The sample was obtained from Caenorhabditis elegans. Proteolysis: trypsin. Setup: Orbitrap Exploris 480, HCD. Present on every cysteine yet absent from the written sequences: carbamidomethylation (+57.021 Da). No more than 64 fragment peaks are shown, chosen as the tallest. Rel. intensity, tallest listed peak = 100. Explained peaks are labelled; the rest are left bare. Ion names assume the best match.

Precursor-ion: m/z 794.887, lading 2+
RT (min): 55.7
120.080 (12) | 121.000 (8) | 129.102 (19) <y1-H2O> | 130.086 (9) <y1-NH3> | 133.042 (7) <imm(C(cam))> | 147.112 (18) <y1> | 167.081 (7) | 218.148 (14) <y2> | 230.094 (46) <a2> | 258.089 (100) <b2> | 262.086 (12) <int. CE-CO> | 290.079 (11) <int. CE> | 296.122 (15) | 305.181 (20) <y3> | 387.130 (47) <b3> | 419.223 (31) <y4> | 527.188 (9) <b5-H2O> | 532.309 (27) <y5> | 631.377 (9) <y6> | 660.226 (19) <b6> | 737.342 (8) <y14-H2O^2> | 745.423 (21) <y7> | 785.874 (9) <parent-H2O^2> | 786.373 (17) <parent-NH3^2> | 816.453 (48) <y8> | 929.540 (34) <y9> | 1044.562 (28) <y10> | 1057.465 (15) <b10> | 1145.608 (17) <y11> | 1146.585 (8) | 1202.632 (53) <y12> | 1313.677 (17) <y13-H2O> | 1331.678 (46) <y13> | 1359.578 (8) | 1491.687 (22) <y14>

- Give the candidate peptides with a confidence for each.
  - PCEGTDLANVLNSAK, probability 99%